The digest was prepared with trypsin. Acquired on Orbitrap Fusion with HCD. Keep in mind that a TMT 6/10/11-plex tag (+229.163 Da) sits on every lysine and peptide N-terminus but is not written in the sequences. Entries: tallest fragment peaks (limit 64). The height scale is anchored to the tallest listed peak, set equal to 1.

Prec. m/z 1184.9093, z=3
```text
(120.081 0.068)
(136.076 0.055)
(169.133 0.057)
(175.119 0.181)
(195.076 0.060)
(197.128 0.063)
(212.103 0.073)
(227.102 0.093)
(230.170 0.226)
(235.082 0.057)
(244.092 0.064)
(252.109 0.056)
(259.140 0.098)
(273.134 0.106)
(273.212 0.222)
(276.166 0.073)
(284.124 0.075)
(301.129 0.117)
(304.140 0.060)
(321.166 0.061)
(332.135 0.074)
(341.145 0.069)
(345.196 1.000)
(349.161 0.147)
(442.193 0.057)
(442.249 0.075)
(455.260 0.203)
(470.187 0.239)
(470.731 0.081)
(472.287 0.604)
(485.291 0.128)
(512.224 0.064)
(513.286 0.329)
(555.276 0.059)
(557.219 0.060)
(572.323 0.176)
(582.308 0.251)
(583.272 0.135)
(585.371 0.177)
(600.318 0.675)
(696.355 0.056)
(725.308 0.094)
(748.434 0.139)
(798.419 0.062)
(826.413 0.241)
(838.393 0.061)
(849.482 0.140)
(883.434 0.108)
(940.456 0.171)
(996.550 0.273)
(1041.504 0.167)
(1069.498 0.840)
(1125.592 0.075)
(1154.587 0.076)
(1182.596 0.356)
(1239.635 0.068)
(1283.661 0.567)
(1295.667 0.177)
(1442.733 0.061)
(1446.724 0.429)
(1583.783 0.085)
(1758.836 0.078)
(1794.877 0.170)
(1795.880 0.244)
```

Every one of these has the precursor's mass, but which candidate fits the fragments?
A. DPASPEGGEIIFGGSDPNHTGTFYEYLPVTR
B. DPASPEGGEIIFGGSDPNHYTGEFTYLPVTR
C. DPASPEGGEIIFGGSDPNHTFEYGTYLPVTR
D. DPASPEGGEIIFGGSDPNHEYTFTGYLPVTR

Answer: B (DPASPEGGEIIFGGSDPNHYTGEFTYLPVTR). b and y ions matched: 20 for A, 23 for B, 21 for C and 20 for D.

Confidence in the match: very high, 99%
Fragment matches: 345.20 b1 | 1069.50 b9 | 600.32 b4 | 472.29 y4 | 1283.66 y11 | 1446.72 y12 | 513.29 b3 | 996.55 y8 | 582.31 b4-H2O | 1795.88 y15 iso1 | 826.41 b6 | 470.19 internal PEGGE | 230.17 cleaved tag | 455.26 y4-NH3 | 175.12 y1 | 1295.67 b11 | 585.37 y5 | 572.32 a4 | 940.46 b8 | 1794.88 y15 | 1041.50 a9 | 349.16 internal PNH | 849.48 y7 | 748.43 y6 | 583.27 internal PEGGEI | 485.29 a3 | 301.13 internal HY | 883.43 b7 | 273.13 internal HY-CO | 259.14 y2-NH3 | 227.10 internal PE | 1583.78 y13 | 1758.84 b16 | 284.12 internal PEG | 442.25 b2 | 1125.59 y9 | 276.17 y2 | 212.10 internal PN | 341.15 internal PEGG | 120.08 immonium F | 244.09 internal EGG | 512.22 internal PNHY | 197.13 internal PV | 798.42 a6 | 1442.73 b12 | 169.13 internal PV-CO | 252.11 internal NH | 136.08 immonium Y